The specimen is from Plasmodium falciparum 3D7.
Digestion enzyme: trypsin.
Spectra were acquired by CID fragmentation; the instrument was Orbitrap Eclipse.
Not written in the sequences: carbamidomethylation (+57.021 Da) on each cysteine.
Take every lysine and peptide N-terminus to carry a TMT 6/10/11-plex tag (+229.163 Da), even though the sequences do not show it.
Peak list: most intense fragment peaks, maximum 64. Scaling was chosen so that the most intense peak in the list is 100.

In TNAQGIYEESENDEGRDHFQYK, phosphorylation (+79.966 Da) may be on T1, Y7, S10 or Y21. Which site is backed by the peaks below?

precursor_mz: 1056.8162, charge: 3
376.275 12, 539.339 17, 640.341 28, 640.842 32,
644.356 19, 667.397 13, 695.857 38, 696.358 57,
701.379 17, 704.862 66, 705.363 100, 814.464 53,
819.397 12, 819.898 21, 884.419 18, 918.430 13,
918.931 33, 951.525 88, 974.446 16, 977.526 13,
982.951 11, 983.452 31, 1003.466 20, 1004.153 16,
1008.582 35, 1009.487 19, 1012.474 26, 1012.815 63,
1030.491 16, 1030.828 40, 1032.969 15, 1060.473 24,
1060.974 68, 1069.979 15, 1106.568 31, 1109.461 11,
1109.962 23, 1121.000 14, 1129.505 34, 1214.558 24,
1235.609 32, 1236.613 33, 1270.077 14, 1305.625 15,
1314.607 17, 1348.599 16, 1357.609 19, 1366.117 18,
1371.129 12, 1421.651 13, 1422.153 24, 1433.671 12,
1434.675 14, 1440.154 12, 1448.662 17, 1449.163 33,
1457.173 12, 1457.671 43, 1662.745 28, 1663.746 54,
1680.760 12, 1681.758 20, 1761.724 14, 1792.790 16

The modified site is S10, giving TNAQGIYEES(+79.97)ENDEGRDHFQYK. The assignment to S10 agrees with b7 at 977.526, b8 at 1106.568 and b9 at 1235.609, while the assignment to Y7 does not. b4 at 644.356, b8 at 1106.568 and b9 at 1235.609: consistent with S10, not with T1. It is S10, and not Y21, that fits y8++ at 640.341, y9++ at 704.862 and y5 at 951.525.

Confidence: 99%
Fragment assignments: 705.36 y9++ 13C, 951.53 y5, 704.86 y9++, 696.36 y9-H2O++ 13C, 1663.75 b13-H3PO4 13C, 814.46 b6, 695.86 y9-H2O++, 1236.61 b9 13C, 1235.61 b9, 640.84 y8++ 13C, 1106.57 b8, 640.34 y8++, 1662.75 b13-H3PO4, 1060.47 b17-H3PO4++, 1109.96 b17++ 13C, 819.90 y11++ 13C, 644.36 b4, 701.38 b5, 539.34 y2, 1434.68 b11-H3PO4 13C, 977.53 b7, 667.40 y3, 918.43 y13-H3PO4++, 1433.67 b11-H3PO4, 819.40 y11++, 376.28 y1, 982.95 y14-H3PO4++, 1109.46 b17++